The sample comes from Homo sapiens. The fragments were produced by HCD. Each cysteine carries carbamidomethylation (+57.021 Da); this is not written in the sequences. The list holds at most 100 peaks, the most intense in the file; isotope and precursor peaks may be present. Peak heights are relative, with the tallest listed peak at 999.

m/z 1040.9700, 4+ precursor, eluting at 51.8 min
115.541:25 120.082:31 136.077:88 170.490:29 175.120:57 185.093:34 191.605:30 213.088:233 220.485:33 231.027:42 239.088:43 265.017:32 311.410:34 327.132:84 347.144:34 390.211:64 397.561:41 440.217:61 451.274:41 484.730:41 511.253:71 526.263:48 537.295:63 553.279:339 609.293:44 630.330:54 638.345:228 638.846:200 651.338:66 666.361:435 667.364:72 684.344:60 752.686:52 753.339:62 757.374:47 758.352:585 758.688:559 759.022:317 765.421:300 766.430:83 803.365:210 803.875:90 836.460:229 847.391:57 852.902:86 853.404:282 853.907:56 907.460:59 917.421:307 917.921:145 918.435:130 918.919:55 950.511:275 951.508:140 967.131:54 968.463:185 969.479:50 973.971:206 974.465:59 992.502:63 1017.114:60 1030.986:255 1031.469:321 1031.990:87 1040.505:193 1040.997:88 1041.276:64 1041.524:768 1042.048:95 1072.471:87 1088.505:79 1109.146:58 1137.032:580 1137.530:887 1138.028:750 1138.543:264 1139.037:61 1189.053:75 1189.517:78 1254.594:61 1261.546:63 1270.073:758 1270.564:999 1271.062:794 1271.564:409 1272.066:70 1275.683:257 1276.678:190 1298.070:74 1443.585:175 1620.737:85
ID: M[Oxidation]FGETPSWDLEQKYCPDNLEVYFEDEDRAELYR
Certainty: probable
PTMs: oxidation on M1
Elemental formula: C184H262N44O63S2
Monoisotopic mass: 4159.8092 Da
Precursor mass error: +10.0 ppm
Intensity explained: 52%
Organism: Homo sapiens
Observed mass: 4159.851 Da
Residues whose order the peaks leave open: M1-C15, Y22-D25, E26-R28, A29-E30, L31-Y32
Ions assigned: imm(F) = 120.082 | imm(Y) = 136.077 | y1 = 175.120 | internal-PDN = 327.132 | internal-PDNL = 440.217 | y3 = 451.274 | y8^2 = 526.263 | y5 = 651.338 | y18^3 = 758.352 | y18^3 iso1 = 758.688 | y18^3 iso2 = 759.022 | y12^2 = 803.365 | y13^2 = 852.902 | y14^2 = 917.421 | y14^2 iso1 = 917.921 | y15^2 = 973.971 | y15^2 iso1 = 974.465 | y16^2 = 1030.986 | y17^2 = 1088.505 | y18^2 = 1137.032 | y18^2 iso1 = 1137.530 | y18^2 iso2 = 1138.028 | b21-NH3^2 = 1270.073 | b21-NH3^2 iso1 = 1270.564 | b21-NH3^2 iso2 = 1271.062 | b21-NH3^2 iso3 = 1271.564